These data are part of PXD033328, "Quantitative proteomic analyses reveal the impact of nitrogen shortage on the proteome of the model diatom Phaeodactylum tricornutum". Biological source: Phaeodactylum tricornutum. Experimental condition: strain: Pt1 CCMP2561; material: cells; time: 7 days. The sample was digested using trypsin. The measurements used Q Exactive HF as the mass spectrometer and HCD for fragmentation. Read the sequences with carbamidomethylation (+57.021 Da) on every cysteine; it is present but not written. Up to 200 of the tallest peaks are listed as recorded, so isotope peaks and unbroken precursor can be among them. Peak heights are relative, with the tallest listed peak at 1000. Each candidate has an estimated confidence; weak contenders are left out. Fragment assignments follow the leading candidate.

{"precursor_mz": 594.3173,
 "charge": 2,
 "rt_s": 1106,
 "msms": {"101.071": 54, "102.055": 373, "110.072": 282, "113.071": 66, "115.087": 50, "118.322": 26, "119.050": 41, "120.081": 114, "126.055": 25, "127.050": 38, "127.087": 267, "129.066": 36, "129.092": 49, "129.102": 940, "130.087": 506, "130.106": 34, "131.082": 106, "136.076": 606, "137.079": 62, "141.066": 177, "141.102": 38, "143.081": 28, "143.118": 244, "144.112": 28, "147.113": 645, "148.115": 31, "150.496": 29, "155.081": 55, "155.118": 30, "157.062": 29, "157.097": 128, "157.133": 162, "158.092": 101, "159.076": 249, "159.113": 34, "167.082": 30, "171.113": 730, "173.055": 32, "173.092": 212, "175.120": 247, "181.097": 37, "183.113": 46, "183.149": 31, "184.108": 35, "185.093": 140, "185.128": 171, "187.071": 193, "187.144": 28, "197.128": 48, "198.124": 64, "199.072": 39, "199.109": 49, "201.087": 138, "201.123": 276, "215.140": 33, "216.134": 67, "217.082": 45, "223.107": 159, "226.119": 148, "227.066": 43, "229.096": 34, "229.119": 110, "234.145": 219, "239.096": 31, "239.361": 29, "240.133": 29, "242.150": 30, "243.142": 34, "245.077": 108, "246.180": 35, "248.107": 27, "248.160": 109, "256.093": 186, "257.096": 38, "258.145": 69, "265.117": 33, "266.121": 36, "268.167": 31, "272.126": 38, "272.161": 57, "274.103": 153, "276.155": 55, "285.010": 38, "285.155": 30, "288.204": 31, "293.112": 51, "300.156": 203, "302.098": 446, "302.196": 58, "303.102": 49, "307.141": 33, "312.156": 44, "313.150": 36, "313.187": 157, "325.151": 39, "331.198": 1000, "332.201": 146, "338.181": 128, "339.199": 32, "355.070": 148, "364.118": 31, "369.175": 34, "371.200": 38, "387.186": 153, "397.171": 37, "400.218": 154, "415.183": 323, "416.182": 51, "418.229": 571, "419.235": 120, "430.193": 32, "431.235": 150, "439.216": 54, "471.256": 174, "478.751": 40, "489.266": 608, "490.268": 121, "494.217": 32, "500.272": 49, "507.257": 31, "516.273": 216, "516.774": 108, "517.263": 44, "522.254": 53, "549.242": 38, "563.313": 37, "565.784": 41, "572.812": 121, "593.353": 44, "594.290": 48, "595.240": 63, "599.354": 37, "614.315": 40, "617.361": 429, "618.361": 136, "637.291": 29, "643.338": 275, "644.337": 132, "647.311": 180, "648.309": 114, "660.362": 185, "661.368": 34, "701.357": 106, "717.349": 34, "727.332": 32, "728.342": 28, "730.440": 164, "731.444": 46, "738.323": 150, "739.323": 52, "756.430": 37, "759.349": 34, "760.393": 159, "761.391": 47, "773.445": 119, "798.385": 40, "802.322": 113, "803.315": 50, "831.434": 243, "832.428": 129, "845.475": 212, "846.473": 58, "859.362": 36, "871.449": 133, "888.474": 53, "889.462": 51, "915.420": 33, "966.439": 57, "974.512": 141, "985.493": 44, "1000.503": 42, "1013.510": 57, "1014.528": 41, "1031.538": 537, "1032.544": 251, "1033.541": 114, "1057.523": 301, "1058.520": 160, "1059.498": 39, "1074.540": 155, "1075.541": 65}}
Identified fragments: y3 331.198 | y1-H2O 129.102 | b2 171.113 | y1 147.113 | y5 489.266 | y4 418.229 | y1-NH3 130.087 | int GED 302.098 | imm. E 102.055 | b4 415.183 | y10-NH3 1057.523 | y6-NH3 643.338 | a2 143.118 | y2 234.145 | b3 300.156 | y6 660.362 | y5-H2O 471.256 | y10-NH3 iso1 1058.520 | y3-H2O 313.187 | y10 1074.540 | y4-H2O 400.218 | a4 387.186 | y3 iso1 332.201 | y8-NH3 871.449 | y6-NH3 iso1 644.337 | y5 iso1 490.268 | y4 iso1 419.235 | y7 773.445 | y2-H2O 216.134 | y10 iso1 1075.541 | a3 272.161 | y8 888.474 | int GED iso1 303.102 | y9-NH3 1000.503 | int SPS 272.126 | y7-NH3 756.430 | b4-H2O 397.171 | y1-H2O iso1 130.106 | y6 iso1 661.368 | y1 iso1 148.115
Shortlist:
1. IGEDIK[Carbamyl]ASPSK (weak, 50%)
2. [Carbamyl]-IGEDIKASPSK (weak, 40%)
Protein: Uncharacterized protein (PHATRDRAFT_49618, B7GB85) | Observed mass: 1186.620 Da